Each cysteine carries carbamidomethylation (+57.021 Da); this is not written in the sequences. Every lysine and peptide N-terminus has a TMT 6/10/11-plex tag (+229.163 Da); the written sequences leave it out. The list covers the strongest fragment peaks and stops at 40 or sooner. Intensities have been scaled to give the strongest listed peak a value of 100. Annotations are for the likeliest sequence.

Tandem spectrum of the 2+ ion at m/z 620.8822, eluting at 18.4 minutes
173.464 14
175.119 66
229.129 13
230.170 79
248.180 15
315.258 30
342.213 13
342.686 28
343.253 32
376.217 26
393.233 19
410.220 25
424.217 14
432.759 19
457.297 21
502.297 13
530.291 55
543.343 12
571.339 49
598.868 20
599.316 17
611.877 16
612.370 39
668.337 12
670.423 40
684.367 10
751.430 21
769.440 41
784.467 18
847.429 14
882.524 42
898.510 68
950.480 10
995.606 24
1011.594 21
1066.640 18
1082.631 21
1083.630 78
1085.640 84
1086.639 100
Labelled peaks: 175.12 is y1 | 670.42 is y6 | 784.47 is y7 | 898.51 is y8 | 343.25 is b1 | 457.30 is b2 | 571.34 is b3 | 769.44 is b5 | 882.52 is b6 | 995.61 is b7 | 1066.64 is b8 | 229.13 is y2-17 | 342.21 is y3-17 | 751.43 is b5-18 | 315.26 is a1 | 543.34 is a3 | 611.88 is parent-18^2 | 612.37 is parent-17^2 | 230.17 is intact tag
Potential peptides:
1. INNPTILAR 99%
PTMs: only the fixed ones; Calculated monoisotopic mass: 1239.7502 Da; Share of listed intensity explained: 51%; Measured neutral mass: 1239.750 Da; Order not shown by the fragments: P4-T5

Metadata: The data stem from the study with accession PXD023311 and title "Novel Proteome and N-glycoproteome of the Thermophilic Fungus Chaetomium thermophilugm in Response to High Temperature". Taxonomy: Thermochaetoides thermophila. Digestion was done with trypsin. These are HCD spectra acquired on Q Exactive Plus.